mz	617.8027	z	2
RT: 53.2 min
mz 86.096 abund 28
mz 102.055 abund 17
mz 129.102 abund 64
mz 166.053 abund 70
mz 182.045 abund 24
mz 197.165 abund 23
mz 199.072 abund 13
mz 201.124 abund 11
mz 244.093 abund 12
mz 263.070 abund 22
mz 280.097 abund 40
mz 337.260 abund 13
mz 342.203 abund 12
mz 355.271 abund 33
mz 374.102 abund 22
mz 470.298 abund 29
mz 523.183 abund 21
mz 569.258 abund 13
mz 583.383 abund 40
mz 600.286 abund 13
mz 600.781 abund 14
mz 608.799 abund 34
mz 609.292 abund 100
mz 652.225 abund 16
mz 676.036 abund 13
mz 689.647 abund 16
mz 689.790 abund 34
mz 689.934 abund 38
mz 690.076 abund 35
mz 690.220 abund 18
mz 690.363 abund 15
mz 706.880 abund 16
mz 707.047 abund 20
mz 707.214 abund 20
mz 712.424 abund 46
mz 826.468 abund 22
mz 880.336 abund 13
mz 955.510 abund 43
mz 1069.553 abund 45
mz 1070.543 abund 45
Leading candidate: KLLDLENENM(+15.99), 99%
Modifications: oxidation on M10
Chemical formula: C51H87N13O20S
Calculated monoisotopic mass: 1233.5911 Da
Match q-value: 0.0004
From protein: Formin-like protein 3 (FMNL3, Q8IVF7)
Order not fixed by the main ion series: K1-L3
Peaks accounted for: L/I immonium at 86.10; E immonium at 102.06; y1 at 166.05; int(EN) at 244.09; y2-17 at 263.07; y2 at 280.10; b3-18 at 337.26; int(LLD) at 342.20; b3 at 355.27; b4 at 470.30; y4 at 523.18; b5 at 583.38; precursor-18(2+) at 608.80; precursor-17(2+) at 609.29; y5 at 652.23; b6 at 712.42; b7 at 826.47; y7 at 880.34; b8 at 955.51; b9 at 1069.55

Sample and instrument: The sample was prepared from Homo sapiens. Recorded for this sample: run type: fraction series; strain: SK-N-MC expressing HLA-A*02:01; material: cells; health: Ewing sarcoma; treatment: interferon gamma; dose: 100 IU/mL; time: 24 h; extract: HLA class I peptides (bb7.2 immunoprecipitation); fraction: 10. No protease was added before measurement. The instrument in this experiment was Orbitrap Fusion; ions were fragmented by HCD.